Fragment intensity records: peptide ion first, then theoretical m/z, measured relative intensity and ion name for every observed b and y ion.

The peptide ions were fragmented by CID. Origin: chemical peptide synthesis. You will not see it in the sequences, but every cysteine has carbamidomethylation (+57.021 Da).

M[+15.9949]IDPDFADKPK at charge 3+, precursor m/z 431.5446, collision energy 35
1. 186.634: 200 = y3^2+
2. 244.166: 200 = y2
3. 261.127: 400 = b2
4. 279.666: 400 = y5^2+
5. 353.200: 1400 = y6^2+
6. 372.261: 200 = y3
7. 376.154: 600 = b3
8. 410.714: 9999 = y7^2+
9. 459.240: 1999 = y8^2+
10. 487.287: 800 = y4
11. 516.753: 2199 = y9^2+
12. 525.234: 100 = b9^2+
13. 558.325: 600 = y5
14. 573.295: 400 = y10^2+
15. 573.760: 400 = b10^2+
16. 588.233: 700 = b5
17. 705.393: 100 = y6
18. 735.302: 300 = b6

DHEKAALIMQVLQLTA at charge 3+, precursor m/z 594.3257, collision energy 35
1. 191.103: 882 = y2
2. 304.187: 294 = y3
3. 439.740: 1470 = b8^2+
4. 505.260: 1764 = b9^2+
5. 545.329: 588 = y5
6. 569.290: 1470 = b10^2+
7. 618.824: 2353 = b11^2+
8. 675.366: 1470 = b12^2+
9. 739.395: 4411 = b13^2+
10. 765.389: 294 = b7
11. 795.937: 9999 = b14^2+
12. 846.461: 882 = b15^2+
13. 878.473: 588 = b8

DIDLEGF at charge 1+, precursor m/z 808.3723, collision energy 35
1. 229.118: 200 = b2
2. 344.145: 2500 = b3
3. 352.150: 400 = y3
4. 457.229: 2600 = b4
5. 465.234: 600 = y4
6. 580.261: 1100 = y5
7. 586.272: 9999 = b5
8. 643.293: 6601 = b6
9. 693.345: 400 = y6

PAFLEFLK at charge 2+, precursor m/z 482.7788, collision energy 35
1. 147.113: 200 = y1
2. 169.097: 2199 = b2
3. 260.197: 300 = y2
4. 316.166: 1100 = b3
5. 398.734: 300 = y6^2+
6. 407.265: 1100 = y3
7. 429.250: 500 = b4
8. 536.308: 1400 = y4
9. 558.292: 600 = b5
10. 649.392: 2600 = y5
11. 705.361: 700 = b6
12. 796.460: 9999 = y6
13. 818.445: 700 = b7
14. 867.497: 3300 = y7

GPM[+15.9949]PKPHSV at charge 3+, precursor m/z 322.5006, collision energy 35
1. 118.086: 426 = y1
2. 155.081: 1064 = b2
3. 205.118: 2340 = y2
4. 220.119: 213 = y4^2+
5. 264.136: 1489 = b5^2+
6. 302.117: 851 = b3
7. 332.692: 2766 = y6^2+
8. 381.192: 4041 = b7^2+
9. 399.170: 851 = b4
10. 406.210: 9999 = y7^2+
11. 424.708: 2979 = b8^2+
12. 439.230: 1915 = y4
13. 454.737: 5532 = y8^2+